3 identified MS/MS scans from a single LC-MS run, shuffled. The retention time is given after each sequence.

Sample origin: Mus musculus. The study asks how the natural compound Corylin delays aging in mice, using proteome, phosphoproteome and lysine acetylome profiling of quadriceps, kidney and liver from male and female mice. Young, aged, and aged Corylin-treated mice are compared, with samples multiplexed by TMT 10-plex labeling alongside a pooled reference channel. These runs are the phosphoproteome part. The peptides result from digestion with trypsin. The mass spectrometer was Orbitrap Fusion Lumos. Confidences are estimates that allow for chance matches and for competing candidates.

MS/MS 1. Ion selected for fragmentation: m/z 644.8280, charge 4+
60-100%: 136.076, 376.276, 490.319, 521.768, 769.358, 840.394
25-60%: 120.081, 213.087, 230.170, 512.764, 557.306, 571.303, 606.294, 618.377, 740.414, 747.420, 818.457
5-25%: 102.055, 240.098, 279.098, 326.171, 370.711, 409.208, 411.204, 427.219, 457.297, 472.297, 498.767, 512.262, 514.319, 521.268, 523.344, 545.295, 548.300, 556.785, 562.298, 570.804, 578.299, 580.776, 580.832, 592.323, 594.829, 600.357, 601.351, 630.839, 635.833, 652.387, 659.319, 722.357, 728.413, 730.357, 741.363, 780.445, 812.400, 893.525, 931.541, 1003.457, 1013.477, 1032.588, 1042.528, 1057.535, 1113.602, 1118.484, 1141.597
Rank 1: (+229.16)-GIGC(+45.99)YAYDTPDLTLAEQNK(+229.16) - 99%
Fragment matches: [(102.055, "imm E"), (136.076, "imm Y"), (213.087, "internal PD"), (230.170, "intact tag"), (279.098, "internal YD"), (326.171, "internal PDL"), (376.276, "y1"), (427.219, "internal TPDL"), (457.297, "b3"), (490.319, "y2"), (578.299, "a4"), (601.351, "y3-NH3"), (606.294, "b4"), (618.377, "y3"), (741.363, "a5"), (747.420, "y4"), (769.358, "b5"), (812.400, "a6"), (818.457, "y5"), (840.394, "b6"), (931.541, "y6"), (1003.457, "b7"), (1032.588, "y7"), (1118.484, "b8")]
RT: 69.4 min

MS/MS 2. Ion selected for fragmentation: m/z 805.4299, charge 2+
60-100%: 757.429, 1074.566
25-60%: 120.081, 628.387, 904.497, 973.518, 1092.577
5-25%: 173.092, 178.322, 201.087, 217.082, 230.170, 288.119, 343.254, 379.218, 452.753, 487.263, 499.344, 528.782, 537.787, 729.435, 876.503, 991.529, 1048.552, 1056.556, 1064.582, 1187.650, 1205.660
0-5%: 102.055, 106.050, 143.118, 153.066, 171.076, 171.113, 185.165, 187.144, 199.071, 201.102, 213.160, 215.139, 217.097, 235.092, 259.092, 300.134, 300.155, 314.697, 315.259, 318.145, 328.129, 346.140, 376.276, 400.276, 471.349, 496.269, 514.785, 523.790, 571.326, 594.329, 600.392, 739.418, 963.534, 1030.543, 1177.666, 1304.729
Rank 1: (+229.16)-IGVEEFSTLVAES - 99%
Fragment matches: [(102.055, "imm E"), (106.050, "y1"), (120.081, "imm F"), (143.118, "internal VA-CO"), (171.113, "internal VA"), (173.092, "internal AE-CO"), (185.165, "internal LV-CO"), (187.144, "internal TL-CO"), (201.087, "internal AE"), (213.160, "internal LV"), (215.139, "internal TL"), (217.082, "y2-H2O"), (230.170, "intact tag"), (235.092, "y2"), (259.092, "internal EE"), (288.119, "y3-H2O"), (300.155, "internal VAE"), (315.259, "a1"), (343.254, "b1"), (400.276, "b2"), (471.349, "a3"), (499.344, "b3"), (600.392, "a4"), (628.387, "b4"), (729.435, "a5"), (739.418, "b5-H2O"), (757.429, "b5"), (876.503, "a6"), (904.497, "b6"), (963.534, "a7"), (973.518, "b7-H2O"), (991.529, "b7"), (1064.582, "a8"), (1074.566, "b8-H2O"), (1092.577, "b8"), (1177.666, "a9"), (1187.650, "b9-H2O"), (1205.660, "b9"), (1304.729, "b10")]
RT: 83.0 min

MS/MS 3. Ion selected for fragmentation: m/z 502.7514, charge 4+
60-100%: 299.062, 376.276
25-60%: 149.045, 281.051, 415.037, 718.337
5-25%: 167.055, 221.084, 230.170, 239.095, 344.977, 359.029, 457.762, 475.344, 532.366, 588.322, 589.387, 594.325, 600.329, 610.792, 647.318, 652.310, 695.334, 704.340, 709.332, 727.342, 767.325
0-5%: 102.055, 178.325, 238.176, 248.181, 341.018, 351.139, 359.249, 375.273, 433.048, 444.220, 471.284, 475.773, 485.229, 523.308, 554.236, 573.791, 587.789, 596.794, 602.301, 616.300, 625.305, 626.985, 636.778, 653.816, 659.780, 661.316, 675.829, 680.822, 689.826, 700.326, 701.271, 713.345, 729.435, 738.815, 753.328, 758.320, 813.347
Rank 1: (+42.01)-SGTRAS(+79.97)NDRPPGTGGVK(+229.16) - 95%
Fragment matches: [(102.055, "a1"), (230.170, "intact tag"), (238.176, "y2++"), (359.249, "y1-NH3"), (376.276, "y1"), (444.220, "b4"), (471.284, "y8++"), (475.344, "y2"), (485.229, "b9-H3PO4++"), (532.366, "y3"), (589.387, "y4"), (610.792, "b12-H3PO4++"), (626.985, "y16+++"), (659.780, "b12++"), (661.316, "b13-H3PO4++"), (689.826, "b14-H3PO4++"), (718.337, "b15-H3PO4++"), (738.815, "b14++"), (758.320, "b15-H2O++"), (767.325, "b15++"), (813.347, "b8-H3PO4")]
RT: 22.7 min